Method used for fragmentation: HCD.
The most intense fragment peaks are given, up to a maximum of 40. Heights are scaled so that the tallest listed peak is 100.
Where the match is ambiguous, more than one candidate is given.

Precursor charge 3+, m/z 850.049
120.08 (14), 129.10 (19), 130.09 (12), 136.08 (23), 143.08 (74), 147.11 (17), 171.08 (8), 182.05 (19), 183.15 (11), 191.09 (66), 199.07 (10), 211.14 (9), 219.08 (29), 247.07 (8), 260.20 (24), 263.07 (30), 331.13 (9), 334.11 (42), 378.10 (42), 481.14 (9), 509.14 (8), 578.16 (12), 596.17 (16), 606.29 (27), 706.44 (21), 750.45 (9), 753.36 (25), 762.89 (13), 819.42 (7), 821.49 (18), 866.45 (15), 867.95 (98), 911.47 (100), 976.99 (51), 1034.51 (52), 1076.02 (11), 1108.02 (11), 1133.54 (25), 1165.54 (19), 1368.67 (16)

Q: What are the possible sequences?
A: SMDM[Oxidation]DMSPLRPQNYLFGC[Carbamidomethyl]ELK, probability 99%

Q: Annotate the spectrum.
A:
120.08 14 imm. F
129.10 19 y1-H2O
130.09 12 y1-NH3
136.08 23 imm. Y
143.08 74 unassigned
147.11 17 y1
171.08 8 unassigned
182.05 19 unassigned
183.15 11 internal PL-CO
191.09 66 a2
199.07 10 unassigned
211.14 9 internal PL
219.08 29 b2
247.07 8 internal MD
260.20 24 y2
263.07 30 internal DM[Oxidation]
331.13 9 unassigned
334.11 42 b3
378.10 42 internal DM[Oxidation]D
481.14 9 b4
509.14 8 internal MDM[Oxidation]D
578.16 12 b5-H2O
596.17 16 b5
606.29 27 y5
706.44 21 unassigned
750.45 9 unassigned
753.36 25 y6
762.89 13 y12^2+
819.42 7 y13^2+
821.49 18 unassigned
866.45 15 y7
867.95 98 y14^2+
911.47 100 y15^2+
976.99 51 y16^2+
1034.51 52 y17^2+
1076.02 11 y18-CH4SO^2+
1108.02 11 y18^2+
1133.54 25 y19-CH4SO^2+
1165.54 19 y19^2+
1368.67 16 y11

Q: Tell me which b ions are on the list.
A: b2, b3, b4 and b5.

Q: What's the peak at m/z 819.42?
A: The ion at m/z 819.42 is y13^2+, corresponding to the last 13 residues (LRPQNYLFGCELK), charge 2+.